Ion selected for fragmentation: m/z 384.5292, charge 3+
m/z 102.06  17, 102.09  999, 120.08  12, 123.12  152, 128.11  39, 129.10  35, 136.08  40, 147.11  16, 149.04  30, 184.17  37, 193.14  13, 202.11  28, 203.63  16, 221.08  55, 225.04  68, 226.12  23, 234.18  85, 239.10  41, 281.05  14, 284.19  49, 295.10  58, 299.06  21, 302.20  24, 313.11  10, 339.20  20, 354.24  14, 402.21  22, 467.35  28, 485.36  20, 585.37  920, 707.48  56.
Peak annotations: 147.11 [y1]; 203.63 [y3 2+]; 226.12 [b2]; 339.20 [b3]; 129.10 [y1-H2O]; 102.06 [immonium E]; 136.08 [immonium Y]
Sequences that fit: {"PQLYEDMKK": "very low, 30%"}
Precursor neutral mass: 1150.566 Da

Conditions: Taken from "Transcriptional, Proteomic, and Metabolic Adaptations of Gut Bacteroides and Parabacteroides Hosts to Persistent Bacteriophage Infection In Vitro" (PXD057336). Proteins were subjected to digestion with trypsin. Recorded with HCD fragmentation (instrument: Orbitrap Exploris 480).